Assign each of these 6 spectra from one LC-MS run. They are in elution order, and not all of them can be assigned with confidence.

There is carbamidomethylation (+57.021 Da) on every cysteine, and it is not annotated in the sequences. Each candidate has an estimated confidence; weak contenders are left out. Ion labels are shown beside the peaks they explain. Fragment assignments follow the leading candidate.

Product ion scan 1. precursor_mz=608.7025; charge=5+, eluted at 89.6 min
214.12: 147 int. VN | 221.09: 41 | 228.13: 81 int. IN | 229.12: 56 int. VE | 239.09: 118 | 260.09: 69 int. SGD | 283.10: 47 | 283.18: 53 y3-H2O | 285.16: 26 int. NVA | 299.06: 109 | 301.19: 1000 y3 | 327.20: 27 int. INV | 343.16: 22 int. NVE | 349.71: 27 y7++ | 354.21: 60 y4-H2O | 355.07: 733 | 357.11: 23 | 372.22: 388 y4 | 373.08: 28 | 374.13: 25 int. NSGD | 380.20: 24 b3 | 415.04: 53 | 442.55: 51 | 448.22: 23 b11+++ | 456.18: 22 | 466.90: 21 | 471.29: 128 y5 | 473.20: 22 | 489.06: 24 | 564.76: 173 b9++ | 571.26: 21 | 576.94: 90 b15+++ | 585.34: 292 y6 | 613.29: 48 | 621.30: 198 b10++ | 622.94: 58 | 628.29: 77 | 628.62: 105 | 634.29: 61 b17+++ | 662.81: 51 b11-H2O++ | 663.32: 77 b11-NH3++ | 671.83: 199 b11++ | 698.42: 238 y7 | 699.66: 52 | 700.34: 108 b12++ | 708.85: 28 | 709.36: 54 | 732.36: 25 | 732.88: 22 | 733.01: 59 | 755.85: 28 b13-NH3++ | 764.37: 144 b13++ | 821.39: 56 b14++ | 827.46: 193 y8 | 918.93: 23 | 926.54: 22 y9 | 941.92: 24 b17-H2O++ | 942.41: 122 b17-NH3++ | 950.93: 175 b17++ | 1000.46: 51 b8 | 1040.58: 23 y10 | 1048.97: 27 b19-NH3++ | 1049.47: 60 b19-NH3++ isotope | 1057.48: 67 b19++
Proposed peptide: KNHKEEM[Oxidation]SQLTGQNSGDVNVEINVAPGK
Confidence: 0.99
Also possible: none
Precursor mass error: +1.1 ppm
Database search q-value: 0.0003
Protein match: Keratin, type I cytoskeletal 9 (KRT9, P35527)
Position in protein: 290-317
Organism: Homo sapiens

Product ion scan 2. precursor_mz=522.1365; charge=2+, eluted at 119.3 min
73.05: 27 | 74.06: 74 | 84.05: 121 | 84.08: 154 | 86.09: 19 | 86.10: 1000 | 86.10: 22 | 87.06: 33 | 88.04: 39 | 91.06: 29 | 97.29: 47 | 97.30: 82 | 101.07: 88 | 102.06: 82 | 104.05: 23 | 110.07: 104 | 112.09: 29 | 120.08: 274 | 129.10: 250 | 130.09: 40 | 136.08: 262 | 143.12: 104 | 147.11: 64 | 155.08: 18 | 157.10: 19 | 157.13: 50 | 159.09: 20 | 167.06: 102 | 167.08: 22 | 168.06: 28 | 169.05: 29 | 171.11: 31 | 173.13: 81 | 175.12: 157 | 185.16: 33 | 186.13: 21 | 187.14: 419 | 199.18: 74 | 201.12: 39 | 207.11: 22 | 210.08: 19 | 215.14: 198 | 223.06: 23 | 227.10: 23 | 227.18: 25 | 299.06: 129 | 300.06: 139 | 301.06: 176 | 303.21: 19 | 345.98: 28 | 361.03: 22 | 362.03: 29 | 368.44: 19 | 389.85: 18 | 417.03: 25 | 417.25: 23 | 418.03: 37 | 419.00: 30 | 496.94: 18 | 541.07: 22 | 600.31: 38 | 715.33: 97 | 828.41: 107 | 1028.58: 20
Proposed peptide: not identified

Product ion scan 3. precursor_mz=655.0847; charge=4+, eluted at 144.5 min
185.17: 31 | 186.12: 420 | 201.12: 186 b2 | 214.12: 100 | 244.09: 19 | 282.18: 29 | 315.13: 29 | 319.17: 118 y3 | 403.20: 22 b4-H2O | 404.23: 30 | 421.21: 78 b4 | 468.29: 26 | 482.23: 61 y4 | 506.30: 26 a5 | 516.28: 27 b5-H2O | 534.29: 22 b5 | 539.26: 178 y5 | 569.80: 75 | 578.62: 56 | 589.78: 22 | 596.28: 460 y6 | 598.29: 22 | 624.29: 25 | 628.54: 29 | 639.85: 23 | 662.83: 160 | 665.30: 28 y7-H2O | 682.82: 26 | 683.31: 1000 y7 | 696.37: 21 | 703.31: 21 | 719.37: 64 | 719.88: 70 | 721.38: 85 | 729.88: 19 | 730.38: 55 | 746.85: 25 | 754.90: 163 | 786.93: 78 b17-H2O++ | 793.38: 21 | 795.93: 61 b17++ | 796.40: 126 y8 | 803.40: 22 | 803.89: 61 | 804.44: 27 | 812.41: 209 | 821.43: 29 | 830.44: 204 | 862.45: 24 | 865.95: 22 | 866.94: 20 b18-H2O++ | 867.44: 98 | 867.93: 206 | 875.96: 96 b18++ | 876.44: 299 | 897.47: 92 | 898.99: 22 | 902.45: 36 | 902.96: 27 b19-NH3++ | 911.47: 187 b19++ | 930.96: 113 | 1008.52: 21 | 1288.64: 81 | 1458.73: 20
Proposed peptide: SLYGLGGSKRISIGGGSCAISGGYGSR
Confidence: 0.90
Also possible: none
Precursor mass error: +0.7 ppm
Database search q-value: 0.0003

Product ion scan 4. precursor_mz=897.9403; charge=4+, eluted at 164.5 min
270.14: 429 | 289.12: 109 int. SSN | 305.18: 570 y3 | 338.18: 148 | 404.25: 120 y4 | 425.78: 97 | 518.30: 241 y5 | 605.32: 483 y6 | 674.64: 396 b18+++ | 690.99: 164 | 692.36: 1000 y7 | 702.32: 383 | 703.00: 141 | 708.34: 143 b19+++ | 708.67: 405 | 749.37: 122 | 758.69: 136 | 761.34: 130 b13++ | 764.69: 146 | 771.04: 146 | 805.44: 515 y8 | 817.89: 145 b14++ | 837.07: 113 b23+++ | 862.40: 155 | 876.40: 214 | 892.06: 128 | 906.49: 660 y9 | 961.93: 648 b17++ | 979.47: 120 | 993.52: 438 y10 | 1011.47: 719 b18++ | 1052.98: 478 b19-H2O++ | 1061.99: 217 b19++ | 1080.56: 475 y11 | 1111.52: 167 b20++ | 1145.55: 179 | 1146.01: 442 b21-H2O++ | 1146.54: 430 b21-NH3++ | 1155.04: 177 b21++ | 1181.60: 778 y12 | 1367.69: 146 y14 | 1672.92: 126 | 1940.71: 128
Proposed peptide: KLLEGEECRM[Oxidation]SGDLSSNVTVSVTSSTISSNVASK
Confidence: 0.99
Also possible: none
Precursor mass error: +0.7 ppm
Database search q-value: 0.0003
Protein match: Keratin, type II cytoskeletal 2 epidermal (KRT2, P35908)
Position in protein: 482-515
Organism: Homo sapiens

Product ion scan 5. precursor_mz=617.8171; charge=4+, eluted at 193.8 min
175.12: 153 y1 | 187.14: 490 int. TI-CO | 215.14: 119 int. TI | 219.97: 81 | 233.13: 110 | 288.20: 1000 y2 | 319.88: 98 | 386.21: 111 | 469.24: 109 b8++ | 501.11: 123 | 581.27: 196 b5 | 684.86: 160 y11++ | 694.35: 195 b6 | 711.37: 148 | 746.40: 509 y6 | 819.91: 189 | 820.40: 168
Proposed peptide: [Gln->pyro-Glu]-QRPSEIKDYSPYFKTIEDLR
Confidence: 0.90
Also possible: none
Precursor mass error: +0.4 ppm
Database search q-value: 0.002
Protein match: Keratin, type I cytoskeletal 16 (KRT16, P08779)
Position in protein: 156-175
Organism: Homo sapiens

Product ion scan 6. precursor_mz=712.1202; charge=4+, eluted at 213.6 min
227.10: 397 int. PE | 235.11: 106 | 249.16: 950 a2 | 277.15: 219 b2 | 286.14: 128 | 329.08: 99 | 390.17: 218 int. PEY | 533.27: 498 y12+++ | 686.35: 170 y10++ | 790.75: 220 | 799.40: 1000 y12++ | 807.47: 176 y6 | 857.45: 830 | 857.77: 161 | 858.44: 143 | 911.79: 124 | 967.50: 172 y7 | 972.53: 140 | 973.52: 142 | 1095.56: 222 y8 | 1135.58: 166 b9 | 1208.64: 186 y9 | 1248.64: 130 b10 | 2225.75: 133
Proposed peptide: LYAEERYPILPEYLQCVKELYR
Confidence: 0.90
Also possible: none
Precursor mass error: -0.1 ppm
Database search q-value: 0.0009
Protein match: Ovalbumin (SERPINB14, P01012)
Position in protein: 106-127
Organism: Gallus gallus

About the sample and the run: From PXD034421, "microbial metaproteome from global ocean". Species of origin: Escherichia coli. Conditions of this sample: material: seawater plankton. The digestion used trypsin. The peptides were measured on Q Exactive.